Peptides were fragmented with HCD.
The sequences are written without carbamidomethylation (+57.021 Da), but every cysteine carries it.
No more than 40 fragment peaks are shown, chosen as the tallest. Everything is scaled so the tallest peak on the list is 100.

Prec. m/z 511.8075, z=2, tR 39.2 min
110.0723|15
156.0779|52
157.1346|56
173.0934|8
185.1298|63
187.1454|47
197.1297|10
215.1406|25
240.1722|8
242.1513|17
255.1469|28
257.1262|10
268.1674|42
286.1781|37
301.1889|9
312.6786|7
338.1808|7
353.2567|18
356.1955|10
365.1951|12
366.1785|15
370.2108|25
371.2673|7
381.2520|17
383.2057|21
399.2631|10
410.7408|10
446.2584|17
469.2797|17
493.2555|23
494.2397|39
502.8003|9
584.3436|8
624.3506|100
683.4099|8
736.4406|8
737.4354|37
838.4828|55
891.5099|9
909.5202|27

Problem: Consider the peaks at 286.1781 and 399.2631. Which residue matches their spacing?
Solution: The difference is 113.0850, which corresponds to leucine or isoleucine (L/I), residue mass 113.0841.

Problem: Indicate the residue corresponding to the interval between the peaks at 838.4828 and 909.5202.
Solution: For a gap of 71.0374, the match is alanine (A), with residue mass 71.0371.

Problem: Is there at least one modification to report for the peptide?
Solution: No.

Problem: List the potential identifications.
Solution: {"IATLLQQVH": "99%"}

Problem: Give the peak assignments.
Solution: y5 624.3506, b2 185.1298, a2 157.1346, y7 838.4828, y1 156.0779, internal-TL-CO 187.1454, b3-H2O 268.1674, y4-NH3 494.2397, b3 286.1781, y6 737.4354, y2 255.1469, y8 909.5202, internal-TL 215.1406, internal-LQQ 370.2108, y4-H2O 493.2555, y3 383.2057, internal-LQ 242.1513, y8-H2O 2+ 446.2584, internal-LQQV 469.2797, b4-H2O 381.2520, y3-NH3 366.1785, imm H 110.0723, y3-H2O 365.1951, internal-QQV 356.1955, b4 399.2631, y7-H2O 2+ 410.7408, internal-QQ 257.1262, internal-TL-H2O 197.1297, prec-H2O 2+ 502.8003, y8-H2O 891.5099, internal-AT 173.0934, a4 371.2673, y5 2+ 312.6786

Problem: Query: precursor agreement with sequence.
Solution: The theoretical m/z is 511.8033, which gives an error of +8.2 ppm.

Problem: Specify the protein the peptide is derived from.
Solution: tRNA wybutosine-synthesizing protein 2 homolog (TRMT12, Q53H54), residues 403 to 411.

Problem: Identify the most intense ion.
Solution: The m/z 624.3506 peak is y5, meaning the last 5 residues (LQQVH), charge 1+.